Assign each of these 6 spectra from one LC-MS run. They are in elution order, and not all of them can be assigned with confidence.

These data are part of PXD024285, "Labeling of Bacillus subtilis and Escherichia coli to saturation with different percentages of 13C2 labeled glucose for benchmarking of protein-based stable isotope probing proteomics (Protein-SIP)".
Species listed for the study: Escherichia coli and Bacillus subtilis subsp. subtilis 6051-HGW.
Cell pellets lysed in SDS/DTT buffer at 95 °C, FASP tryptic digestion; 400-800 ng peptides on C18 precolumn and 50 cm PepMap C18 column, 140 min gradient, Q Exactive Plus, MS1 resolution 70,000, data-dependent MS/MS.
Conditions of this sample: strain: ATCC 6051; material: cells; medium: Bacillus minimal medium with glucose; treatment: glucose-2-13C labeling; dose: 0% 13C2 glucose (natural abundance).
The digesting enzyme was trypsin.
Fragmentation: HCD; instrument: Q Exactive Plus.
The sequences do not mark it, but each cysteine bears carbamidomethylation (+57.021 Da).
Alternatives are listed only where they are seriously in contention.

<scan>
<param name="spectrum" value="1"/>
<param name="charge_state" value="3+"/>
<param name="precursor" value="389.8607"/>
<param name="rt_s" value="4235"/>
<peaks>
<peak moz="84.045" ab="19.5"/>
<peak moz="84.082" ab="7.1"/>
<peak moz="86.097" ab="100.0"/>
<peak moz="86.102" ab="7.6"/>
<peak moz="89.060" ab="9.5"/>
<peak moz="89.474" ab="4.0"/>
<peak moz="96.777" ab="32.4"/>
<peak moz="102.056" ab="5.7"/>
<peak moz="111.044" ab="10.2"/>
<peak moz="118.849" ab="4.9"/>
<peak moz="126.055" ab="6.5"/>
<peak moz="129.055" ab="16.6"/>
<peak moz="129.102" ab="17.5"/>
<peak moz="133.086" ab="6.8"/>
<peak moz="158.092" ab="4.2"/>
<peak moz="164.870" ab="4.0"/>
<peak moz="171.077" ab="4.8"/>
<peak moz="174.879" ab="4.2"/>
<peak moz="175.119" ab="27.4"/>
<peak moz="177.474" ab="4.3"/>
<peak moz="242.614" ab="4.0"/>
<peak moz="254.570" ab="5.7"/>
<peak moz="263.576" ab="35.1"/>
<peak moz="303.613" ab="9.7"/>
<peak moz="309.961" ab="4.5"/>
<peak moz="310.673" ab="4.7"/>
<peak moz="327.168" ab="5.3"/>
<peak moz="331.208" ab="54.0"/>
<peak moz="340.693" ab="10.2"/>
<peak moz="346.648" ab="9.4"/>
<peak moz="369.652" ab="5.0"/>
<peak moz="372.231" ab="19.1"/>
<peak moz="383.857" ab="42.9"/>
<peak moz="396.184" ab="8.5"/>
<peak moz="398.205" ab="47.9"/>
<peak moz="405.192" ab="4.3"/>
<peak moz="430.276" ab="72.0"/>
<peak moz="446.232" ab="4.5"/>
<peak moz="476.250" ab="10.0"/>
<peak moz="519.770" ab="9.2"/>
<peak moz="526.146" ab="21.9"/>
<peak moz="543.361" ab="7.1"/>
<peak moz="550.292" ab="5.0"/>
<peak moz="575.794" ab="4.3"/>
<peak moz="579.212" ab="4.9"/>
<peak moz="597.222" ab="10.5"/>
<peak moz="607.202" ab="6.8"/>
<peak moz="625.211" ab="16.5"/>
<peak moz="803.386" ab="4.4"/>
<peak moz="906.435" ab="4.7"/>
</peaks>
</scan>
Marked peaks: imm L/I = 86.097, y4+ = 430.276, y3+ = 331.208, y7++ = 398.205, parent-H2O+++ = 383.857, y1+ = 175.119, b5+ = 526.146, imm E-H2O = 84.045, b6+ = 625.211, a6+ = 597.222, y9++ = 476.250, y10++ = 519.770, y5+ = 543.361, b6-H2O+ = 607.202, a1+ = 102.056, y1-NH3+ = 158.092
Candidate: ESGVDVIVGVR and a calcium ion in place of two protons (+37.947 Da), position not fixed by the fragments
How sure: high, 90%
Other possibilities: none

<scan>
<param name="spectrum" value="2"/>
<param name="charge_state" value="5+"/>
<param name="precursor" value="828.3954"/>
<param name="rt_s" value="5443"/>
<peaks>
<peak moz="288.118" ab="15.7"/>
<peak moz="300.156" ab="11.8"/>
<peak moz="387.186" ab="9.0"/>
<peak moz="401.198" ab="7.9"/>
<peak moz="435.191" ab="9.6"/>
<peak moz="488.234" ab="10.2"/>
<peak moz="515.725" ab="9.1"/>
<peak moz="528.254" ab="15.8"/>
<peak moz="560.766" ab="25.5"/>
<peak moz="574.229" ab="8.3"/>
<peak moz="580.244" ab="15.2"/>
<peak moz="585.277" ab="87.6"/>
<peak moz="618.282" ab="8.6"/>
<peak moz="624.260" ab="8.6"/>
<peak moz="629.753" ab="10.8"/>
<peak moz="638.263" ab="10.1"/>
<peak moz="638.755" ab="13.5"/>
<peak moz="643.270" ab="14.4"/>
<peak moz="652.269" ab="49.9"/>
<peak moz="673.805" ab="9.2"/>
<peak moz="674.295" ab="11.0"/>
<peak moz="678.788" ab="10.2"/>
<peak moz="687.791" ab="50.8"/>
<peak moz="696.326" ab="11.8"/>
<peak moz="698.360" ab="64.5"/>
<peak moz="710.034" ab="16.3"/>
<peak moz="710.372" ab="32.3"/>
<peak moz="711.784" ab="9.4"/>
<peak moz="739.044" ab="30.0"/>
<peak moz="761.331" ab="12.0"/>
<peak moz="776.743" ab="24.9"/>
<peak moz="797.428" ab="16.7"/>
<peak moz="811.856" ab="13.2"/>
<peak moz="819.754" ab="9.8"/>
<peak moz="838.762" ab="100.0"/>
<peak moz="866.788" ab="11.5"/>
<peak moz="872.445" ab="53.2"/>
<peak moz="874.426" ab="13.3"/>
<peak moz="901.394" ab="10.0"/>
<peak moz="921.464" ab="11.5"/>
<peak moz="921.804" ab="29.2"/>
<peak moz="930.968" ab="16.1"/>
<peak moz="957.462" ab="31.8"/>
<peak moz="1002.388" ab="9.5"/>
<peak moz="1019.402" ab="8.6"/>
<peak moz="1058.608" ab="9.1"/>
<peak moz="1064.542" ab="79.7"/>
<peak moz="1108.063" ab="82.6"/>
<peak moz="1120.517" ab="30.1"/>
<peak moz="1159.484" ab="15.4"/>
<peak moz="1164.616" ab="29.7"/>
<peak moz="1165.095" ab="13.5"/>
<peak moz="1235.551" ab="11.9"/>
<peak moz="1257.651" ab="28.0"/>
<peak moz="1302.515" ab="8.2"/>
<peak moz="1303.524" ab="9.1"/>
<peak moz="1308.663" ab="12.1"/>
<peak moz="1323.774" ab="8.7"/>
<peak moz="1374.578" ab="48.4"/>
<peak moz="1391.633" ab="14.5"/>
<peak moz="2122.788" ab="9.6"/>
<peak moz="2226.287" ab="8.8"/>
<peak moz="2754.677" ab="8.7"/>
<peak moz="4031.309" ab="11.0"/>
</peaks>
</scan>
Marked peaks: y23+++ = 838.762, y5+ = 585.277, y20++ = 1108.063, y19++ = 1064.542, y6+ = 698.360, y24+++ = 872.445, b13++ = 687.791, b12++ = 652.269, b13+ = 1374.578, y19+++ M+1 = 710.372, y8+ = 957.462, y9+ = 1120.517, y20+++ = 739.044, y21++ = 1164.616, y25+++ M+1 = 921.804, y23++ = 1257.651, y9++ = 560.766, y21+++ = 776.743, y7+ = 797.428, y19+++ = 710.034, y16++ = 930.968, y4+ = 528.254, internal TGE = 288.118, b10+ = 1159.484, b10++ = 580.244, y12+ = 1391.633, b12-H2O++ = 643.270, y15++ = 874.426, b15++ = 811.856, b14++ = 761.331, y10+ = 1235.551, y12++ = 696.326, internal GEI = 300.156, y25+++ = 921.464, b13-H2O++ = 678.788, b8+ = 901.394, y22+++ = 819.754, internal FTGE = 435.191, b12+ = 1303.524, b9++ = 515.725, internal GEIS = 387.186, y10++ = 618.282
Candidate: VGAQNM(ox)HFEESGAFTGEISPVALKDLGVDYCVIGHSER with an M+2 precursor
How sure: very high, 98%
Other possibilities: none

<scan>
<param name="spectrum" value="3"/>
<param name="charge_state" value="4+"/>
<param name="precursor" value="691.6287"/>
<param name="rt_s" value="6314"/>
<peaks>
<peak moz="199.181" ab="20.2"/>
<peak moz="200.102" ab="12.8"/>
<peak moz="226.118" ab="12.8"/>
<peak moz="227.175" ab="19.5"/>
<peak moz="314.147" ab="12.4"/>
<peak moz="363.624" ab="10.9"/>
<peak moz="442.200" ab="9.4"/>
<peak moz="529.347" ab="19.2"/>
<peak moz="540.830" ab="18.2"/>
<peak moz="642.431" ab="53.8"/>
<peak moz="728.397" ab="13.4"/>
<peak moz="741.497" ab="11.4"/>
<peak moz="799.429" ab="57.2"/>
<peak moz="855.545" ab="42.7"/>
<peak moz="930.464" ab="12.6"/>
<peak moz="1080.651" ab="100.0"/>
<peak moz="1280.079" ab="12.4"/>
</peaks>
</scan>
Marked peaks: y9+ = 1080.651, b8+ = 799.429, y5+ = 642.431, y7+ = 855.545, a2+ = 199.181, b2+ = 227.175, y4+ = 529.347, y9++ = 540.830, b7+ = 728.397, internal QA = 200.102, internal QP = 226.118, b9+ = 930.464, internal QAN = 314.147, y6+ = 741.497
Candidate: ILSQASQAMLAQANQQPQNVLQLLR
How sure: high, 90%
Other possibilities: none

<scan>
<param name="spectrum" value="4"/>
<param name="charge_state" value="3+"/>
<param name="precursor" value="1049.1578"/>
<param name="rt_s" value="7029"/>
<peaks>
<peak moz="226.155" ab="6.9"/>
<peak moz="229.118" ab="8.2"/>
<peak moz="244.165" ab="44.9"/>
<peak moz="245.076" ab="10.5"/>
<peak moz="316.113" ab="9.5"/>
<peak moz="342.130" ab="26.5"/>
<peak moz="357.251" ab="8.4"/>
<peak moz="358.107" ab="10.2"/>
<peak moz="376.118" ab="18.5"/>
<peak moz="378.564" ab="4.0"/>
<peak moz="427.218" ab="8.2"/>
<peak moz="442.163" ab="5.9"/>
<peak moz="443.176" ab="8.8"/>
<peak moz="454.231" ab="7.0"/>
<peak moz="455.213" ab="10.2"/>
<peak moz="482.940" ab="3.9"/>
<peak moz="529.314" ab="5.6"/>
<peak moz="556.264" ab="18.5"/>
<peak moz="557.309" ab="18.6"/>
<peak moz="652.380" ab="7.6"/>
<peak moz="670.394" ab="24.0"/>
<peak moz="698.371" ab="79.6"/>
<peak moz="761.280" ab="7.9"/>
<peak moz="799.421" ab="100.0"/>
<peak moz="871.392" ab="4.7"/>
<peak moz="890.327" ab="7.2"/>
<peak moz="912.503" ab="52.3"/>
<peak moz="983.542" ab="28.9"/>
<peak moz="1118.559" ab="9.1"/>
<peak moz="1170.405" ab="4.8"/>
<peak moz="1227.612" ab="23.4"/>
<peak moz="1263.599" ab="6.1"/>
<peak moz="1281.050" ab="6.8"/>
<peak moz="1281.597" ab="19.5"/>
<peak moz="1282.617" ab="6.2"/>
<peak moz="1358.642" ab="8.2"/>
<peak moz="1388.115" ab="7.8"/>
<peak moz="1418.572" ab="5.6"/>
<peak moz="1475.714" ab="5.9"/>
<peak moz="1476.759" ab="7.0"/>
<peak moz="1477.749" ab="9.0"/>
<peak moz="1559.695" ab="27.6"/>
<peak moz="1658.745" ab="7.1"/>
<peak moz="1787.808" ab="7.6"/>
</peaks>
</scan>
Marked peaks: b8+ = 799.421, y6+ = 698.371, y8+ = 912.503, y2+ = 244.165, y9+ = 983.542, b14+ = 1559.695, internal PED = 342.130, b7+ = 670.394, y11+ = 1227.612, b12+ = 1281.597, b6+ = 557.309, internal EMD = 376.118, internal EN(deam) = 245.076, internal EMD-H2O = 358.107, internal PEDL = 455.213, internal DEA = 316.113, b11+ = 1118.559, internal TPED = 443.176, y3+ = 357.251, y12+ = 1358.642, internal VE = 229.118, b16+ = 1787.808, b7-H2O+ = 652.380, b15+ = 1658.745, y2-H2O+ = 226.155, b12-H2O+ = 1263.599, internal YYD = 442.163, a6+ = 529.314
Candidate: FGVGPVIEN(deam)GFYYDVEMDEAITPEDLPK
How sure: high, 90%
Other possibilities: none

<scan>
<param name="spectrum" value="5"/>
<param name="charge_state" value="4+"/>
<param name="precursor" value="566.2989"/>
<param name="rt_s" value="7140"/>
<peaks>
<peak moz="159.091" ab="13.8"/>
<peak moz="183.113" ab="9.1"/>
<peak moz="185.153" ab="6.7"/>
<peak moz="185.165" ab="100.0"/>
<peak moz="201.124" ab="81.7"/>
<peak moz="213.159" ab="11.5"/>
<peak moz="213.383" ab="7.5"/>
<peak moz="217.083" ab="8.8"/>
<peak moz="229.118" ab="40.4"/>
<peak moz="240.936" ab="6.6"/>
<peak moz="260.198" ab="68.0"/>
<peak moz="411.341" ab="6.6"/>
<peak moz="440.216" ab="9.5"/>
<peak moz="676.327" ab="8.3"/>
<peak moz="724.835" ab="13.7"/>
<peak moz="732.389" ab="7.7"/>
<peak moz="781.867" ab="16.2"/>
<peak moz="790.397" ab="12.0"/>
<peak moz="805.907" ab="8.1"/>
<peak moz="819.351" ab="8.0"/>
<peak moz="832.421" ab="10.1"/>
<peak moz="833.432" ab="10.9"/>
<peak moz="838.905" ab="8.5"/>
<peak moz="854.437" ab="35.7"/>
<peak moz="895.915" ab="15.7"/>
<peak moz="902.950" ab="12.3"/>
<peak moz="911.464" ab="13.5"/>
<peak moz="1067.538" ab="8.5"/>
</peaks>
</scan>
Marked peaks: a2+ = 185.165, internal ID-CO = 201.124, y2+ = 260.198, internal ID = 229.118, y15++ = 854.437, imm W = 159.091, y16++ = 911.464, y16-NH3++ = 902.950, b2+ = 213.159, y8+ = 833.432, internal DLNP = 440.216, y14++ = 805.907, y7+ = 732.389
Candidate: VIDLNPDLIIVWTTQGADIK + a potassium ion in place of a proton (+37.956 Da) (site open)
How sure: low, 40%
Other possibilities: none

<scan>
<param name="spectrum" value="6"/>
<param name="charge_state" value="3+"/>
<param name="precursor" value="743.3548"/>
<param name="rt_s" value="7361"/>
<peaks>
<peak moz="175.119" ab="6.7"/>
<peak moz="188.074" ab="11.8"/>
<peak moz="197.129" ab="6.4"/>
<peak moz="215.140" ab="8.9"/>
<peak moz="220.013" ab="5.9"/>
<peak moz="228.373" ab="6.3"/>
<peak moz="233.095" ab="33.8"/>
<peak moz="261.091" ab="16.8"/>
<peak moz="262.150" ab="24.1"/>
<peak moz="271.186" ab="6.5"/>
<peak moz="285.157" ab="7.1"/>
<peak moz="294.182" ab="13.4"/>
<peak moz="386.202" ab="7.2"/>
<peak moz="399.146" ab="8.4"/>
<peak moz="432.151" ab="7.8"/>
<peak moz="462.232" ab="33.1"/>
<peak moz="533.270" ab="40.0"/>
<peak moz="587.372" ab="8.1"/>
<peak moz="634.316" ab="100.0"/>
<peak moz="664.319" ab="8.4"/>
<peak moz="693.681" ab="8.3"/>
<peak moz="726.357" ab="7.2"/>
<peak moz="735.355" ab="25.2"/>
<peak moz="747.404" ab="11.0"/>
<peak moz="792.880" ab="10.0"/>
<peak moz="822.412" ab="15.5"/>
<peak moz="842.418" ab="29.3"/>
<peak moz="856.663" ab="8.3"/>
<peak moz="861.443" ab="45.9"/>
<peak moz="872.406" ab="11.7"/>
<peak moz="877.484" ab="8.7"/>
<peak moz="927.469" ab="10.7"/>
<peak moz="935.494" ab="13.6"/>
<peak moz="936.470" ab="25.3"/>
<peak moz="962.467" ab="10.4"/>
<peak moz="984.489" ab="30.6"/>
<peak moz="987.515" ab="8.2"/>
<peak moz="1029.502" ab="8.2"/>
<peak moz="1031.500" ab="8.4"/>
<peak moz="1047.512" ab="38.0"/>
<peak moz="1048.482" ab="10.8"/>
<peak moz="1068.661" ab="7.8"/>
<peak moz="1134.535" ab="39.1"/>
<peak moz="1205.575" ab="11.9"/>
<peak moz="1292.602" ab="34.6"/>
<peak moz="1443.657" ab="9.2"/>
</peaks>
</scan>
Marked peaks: none made
Candidate: unknown